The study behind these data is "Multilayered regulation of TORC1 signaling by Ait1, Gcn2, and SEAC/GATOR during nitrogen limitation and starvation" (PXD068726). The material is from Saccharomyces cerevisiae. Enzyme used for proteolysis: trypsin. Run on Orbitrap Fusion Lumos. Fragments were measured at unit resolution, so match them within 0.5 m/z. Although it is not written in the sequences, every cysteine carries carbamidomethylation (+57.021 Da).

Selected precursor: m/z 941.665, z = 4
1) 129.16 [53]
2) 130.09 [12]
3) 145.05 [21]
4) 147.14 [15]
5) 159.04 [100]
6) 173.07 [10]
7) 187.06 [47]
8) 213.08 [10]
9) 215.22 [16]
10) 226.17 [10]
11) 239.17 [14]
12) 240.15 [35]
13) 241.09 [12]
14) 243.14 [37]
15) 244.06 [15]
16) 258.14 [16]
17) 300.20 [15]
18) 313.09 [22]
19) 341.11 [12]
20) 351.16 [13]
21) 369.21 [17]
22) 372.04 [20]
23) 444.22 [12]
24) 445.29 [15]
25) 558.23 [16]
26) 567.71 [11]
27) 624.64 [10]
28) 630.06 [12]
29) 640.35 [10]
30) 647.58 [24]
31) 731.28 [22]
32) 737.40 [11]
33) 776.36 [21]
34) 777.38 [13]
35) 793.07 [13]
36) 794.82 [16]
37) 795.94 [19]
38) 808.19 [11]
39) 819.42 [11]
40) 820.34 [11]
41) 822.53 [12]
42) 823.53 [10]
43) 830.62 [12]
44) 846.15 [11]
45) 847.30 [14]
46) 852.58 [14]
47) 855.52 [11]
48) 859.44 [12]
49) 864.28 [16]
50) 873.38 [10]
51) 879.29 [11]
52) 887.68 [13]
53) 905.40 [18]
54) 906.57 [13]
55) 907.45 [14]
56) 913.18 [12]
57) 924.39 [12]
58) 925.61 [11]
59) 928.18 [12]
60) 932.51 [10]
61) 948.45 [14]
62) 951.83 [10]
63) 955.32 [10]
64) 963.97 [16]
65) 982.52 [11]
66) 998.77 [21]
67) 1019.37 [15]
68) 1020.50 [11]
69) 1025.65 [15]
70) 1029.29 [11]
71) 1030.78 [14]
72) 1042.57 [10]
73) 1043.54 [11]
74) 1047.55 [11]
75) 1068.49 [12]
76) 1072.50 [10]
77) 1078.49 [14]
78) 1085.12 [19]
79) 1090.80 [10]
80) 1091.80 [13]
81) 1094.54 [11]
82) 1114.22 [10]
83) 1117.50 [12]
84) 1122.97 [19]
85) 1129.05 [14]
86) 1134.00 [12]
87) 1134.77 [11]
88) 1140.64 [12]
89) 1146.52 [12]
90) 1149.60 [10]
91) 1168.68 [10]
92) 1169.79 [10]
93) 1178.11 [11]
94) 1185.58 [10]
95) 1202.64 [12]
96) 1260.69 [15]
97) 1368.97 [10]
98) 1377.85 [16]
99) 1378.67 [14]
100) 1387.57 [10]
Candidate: SVLEEQKPSMELINDKS[+79.9663]S[+79.9663]PENNNDEETNREK 80%; alternatively SVLEEQKPS[+79.9663]MELINDKSS[+79.9663]PENNNDEETNREK 10%
Same sequence; the site is what is uncertain.
Protein: Silent chromatin protein ESC1 (ESC1, Q03661); Protein positions: 1574-1604; Organism: Saccharomyces cerevisiae; Measured neutral mass: 3762.631 Da
Assigned peaks (top candidate):
* 159.04 = a2
* 129.16 = y1-H2O
* 187.06 = b2
* 776.36 = y6
* 905.40 = y7
* 794.82 = y13^2+
* 558.23 = b5
* 258.14 = y2-H2O
* 147.14 = y1
* 300.20 = b3
* 777.38 = y6 13C
* 906.57 = y7 13C
* 1140.64 = y18^2+
* 1117.50 = y9-NH3